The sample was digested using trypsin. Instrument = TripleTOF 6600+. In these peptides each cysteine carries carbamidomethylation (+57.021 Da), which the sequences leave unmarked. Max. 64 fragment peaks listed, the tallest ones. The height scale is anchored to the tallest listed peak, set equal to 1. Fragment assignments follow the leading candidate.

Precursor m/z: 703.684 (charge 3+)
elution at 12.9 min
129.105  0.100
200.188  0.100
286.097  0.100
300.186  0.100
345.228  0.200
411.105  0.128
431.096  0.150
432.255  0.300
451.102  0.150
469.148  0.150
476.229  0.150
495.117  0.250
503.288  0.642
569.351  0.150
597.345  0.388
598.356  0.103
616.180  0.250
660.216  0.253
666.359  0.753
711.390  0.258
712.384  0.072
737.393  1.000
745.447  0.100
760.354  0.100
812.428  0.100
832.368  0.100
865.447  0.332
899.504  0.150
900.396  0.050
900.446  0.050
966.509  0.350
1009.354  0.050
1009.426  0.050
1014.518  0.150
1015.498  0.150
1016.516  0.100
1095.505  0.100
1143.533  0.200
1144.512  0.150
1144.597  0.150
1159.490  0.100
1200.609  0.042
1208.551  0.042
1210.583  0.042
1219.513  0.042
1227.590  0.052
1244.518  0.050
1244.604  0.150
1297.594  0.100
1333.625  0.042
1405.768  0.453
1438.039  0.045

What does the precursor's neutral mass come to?
2108.030 Da, from (m/z − 1.00728) × 3.

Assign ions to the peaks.
345.228 y(3) | 432.255 y(4) | 503.288 y(5) | 569.351 a(5) | 597.345 b(5) | 666.359 y(6) | 711.390 b(6) | 737.393 y(7) | 812.428 b(7) | 865.447 y(8) | 966.509 y(9) | 1143.533 b(10) | 1210.583 y(11) | 1244.604 b(11) | 1297.594 y(12)

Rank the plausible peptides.
LRNNVNTSDETQAYASAVR
Assignment confidence: near certain, 99%

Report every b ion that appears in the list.
b5, b6, b7, b10 and b11.

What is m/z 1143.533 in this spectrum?
The peak at m/z 1143.533 comes from b(10), that is, the first 10 residues (LRNNVNTSDE), charge 1+.